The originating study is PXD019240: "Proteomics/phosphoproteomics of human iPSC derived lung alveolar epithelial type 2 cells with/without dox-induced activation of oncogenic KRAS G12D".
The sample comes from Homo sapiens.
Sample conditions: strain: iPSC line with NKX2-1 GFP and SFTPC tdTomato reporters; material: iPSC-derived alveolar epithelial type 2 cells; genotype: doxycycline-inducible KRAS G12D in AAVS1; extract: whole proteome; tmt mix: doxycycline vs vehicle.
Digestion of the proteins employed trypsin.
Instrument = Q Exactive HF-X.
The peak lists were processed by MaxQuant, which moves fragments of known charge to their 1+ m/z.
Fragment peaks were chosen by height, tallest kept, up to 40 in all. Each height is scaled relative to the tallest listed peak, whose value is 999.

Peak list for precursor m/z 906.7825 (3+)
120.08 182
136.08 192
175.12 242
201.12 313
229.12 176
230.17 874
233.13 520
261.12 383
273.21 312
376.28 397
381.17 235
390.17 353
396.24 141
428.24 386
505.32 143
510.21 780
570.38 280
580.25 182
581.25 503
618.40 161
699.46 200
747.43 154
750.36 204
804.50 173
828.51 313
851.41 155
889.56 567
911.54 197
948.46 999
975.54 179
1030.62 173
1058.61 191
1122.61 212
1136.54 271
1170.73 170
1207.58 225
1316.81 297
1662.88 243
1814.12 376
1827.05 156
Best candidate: DILK(tmt)EM(ox)FPYEASTPTGISASC(cam)R
Estimated confidence: 99%
Other contenders: -
Mods: a TMT 6/10/11-plex tag on K4, oxidation on M6 and carbamidomethylation on C21 | Explained intensity: 48% | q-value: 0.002 | Protein: Lamina-associated polypeptide 2, isoforms beta/gamma (TMPO, P42167) | Residues: 343-364 | Precursor neutral mass: 2717.326 Da
Labelled peaks:
120.08: immonium F
136.08: immonium Y
175.12: y1
201.12: a2
229.12: b2
230.17: cleaved tag
390.17: int PYE
580.25: y5
699.46: b4
747.43: int LK(tmt)EM(ox)
750.36: y7
828.51: b5
851.41: y8
911.54: b6-CH4SO
948.46: y9
975.54: b6
1058.61: b7-CH4SO
1122.61: b7
1136.54: y11
1207.58: y12